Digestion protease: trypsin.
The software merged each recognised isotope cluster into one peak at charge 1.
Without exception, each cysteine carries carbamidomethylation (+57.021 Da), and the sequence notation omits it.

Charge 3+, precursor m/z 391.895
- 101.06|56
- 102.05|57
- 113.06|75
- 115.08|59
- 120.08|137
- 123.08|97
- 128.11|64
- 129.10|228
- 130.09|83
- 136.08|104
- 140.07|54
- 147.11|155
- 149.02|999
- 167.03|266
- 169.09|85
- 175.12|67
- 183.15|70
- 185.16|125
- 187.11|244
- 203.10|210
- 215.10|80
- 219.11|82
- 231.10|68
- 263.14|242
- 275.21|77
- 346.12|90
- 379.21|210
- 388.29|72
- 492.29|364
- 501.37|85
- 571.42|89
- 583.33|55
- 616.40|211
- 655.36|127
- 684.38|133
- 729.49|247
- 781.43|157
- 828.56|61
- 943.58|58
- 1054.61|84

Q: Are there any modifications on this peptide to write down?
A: No modifications to list.

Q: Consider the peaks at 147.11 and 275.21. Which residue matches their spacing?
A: gap=128.10; residue=lysine (K); residue mass=128.09

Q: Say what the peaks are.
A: immonium E 102.05, y1-H2O 129.10, y1-NH3 130.09, y1 147.11, a2 203.10, b2 231.10, y2 275.21, b3 346.12, y3 388.29, y4 501.37, y5 616.40, y6 729.49, y7 828.56, y8 943.58, y9-H2O 1054.61

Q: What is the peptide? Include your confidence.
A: TEDVIDLLKK (0.99)

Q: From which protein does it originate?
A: Nucleolin 2-like isoform X1 (LOC104249974, A0A1U7YS92, Nicotiana sylvestris), residues 501 to 510; number of other genes with the same peptide: 3.

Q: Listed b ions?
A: b2 and b3.